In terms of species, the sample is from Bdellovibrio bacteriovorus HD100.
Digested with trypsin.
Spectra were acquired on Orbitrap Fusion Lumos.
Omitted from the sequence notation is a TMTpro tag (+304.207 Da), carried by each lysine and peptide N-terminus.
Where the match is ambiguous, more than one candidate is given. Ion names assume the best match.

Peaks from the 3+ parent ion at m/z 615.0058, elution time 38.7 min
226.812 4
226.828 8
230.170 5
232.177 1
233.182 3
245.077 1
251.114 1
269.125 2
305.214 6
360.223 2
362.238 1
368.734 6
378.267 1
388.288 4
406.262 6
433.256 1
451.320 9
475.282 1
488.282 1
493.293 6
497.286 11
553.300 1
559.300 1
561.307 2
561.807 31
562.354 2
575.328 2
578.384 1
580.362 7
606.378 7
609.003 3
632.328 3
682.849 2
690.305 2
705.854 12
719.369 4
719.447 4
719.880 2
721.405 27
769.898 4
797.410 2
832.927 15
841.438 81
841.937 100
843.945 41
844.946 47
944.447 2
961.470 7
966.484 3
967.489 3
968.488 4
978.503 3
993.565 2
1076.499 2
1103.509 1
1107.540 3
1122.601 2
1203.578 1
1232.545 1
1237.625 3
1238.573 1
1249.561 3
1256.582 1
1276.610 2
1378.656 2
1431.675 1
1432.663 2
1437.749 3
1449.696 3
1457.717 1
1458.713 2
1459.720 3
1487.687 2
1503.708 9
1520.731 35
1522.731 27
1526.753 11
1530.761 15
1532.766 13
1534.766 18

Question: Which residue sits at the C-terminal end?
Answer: K (lysine).

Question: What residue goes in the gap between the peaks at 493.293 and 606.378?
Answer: Gap 113.085: leucine or isoleucine (L/I), residue mass 113.084.

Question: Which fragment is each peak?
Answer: 561.81 y(6)++, 721.41 b(4), 497.29 y(5)++, 451.32 y(1), 606.38 b(3), 580.36 y(2), 961.47 b(6)-NH3, 406.26 b(1), 493.29 b(2), 305.21 tag ion, 368.73 y(3)++, 632.33 b(8)++, 1437.75 y(9), 1107.54 b(7), 1237.63 y(7), 609.00 precursor-H2O+++, 978.50 b(6), 562.35 y(2)-H2O, 1122.60 y(6), 993.57 y(5), 360.22 y(3)-NH3++, 488.28 y(5)-H2O++, 433.26 y(4)++, 475.28 b(2)-H2O, 578.38 a(3), 378.27 a(1)

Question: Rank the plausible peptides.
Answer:
1) TSLDEQEREK: 99%

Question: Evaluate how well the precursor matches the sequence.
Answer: m/z (calc) = 615.0066; error = -1.3 ppm.

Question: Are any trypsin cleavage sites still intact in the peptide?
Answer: The count is 1, after R8.